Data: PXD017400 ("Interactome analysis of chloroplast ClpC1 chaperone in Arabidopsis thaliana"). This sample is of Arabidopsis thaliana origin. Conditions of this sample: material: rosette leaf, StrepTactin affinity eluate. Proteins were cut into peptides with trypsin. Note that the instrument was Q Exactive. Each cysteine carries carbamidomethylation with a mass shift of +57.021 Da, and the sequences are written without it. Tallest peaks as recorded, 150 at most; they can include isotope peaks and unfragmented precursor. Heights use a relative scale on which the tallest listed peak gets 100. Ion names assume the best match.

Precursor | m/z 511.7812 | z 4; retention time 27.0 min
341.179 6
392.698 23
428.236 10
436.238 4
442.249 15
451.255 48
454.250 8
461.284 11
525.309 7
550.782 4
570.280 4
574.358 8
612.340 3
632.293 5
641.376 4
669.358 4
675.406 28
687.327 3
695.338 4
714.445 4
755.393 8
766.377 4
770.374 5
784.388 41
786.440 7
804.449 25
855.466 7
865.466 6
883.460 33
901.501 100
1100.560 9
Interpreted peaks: none made
Sequences that fit: no peptide assigned
Observed mass: 2043.096 Da